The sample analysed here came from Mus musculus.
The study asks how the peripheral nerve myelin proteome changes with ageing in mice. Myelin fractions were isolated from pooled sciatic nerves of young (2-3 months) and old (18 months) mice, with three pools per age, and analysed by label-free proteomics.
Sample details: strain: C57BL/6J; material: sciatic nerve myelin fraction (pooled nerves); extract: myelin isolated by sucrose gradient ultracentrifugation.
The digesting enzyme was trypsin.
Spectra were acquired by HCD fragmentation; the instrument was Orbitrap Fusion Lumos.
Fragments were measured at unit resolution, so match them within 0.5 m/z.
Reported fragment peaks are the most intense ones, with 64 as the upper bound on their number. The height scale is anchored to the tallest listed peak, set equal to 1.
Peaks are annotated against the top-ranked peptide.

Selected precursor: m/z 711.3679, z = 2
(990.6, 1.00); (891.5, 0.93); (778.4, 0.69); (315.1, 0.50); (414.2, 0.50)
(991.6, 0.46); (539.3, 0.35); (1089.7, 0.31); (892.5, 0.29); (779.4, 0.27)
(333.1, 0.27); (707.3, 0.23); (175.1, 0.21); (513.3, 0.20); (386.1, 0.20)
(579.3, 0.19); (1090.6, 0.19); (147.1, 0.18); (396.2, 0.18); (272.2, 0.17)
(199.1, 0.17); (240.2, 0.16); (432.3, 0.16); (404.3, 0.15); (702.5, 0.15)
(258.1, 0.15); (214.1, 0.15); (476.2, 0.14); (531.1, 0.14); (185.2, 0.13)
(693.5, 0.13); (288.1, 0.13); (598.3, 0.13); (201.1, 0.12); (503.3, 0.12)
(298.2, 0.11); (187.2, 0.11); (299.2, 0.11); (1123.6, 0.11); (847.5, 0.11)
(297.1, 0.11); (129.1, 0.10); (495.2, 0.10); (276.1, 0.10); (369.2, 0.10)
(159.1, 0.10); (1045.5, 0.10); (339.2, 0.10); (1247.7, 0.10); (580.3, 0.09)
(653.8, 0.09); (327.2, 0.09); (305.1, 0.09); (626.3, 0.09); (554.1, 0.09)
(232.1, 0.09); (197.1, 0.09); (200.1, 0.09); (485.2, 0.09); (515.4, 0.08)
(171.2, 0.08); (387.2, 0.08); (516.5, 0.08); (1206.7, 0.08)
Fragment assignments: 276.1: y2 +EK, 476.2: y4 +TV, 579.3: y5 +C, 707.3: y6 +Q, 778.4: y7 +A, 891.5: y8 +L, 990.6: y9 +V, 1089.7: y10 +V, 1247.7: y12 +GT, 175.1: b2 +SS, 232.1: b3 +G, 333.1: b4 +T, 432.3: b5 +V, 129.1: y1-H2O, 258.1: y2-H2O, 214.1: b3-H2O, 315.1: b4-H2O, 414.2: b5-H2O, 513.3: b6-H2O, 626.3: b7-H2O, 305.1: a4, 404.3: a5, 503.3: a6, 147.1: y1 or a2, 702.5: precursor-H2O++, 580.3: y5 13C, 779.4: y7 13C, 892.5: y8 13C, 991.6: y9 13C, 1090.6: y10 13C
Possible peptides:
1) SSGTVVLAQCTVEK | firm
Calculated mass: 1420.7232 Da; Error: -1.4 ppm; Intensity explained: 66%; Bonds covered: 10 of 13; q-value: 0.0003; Measured neutral mass: 1420.721 Da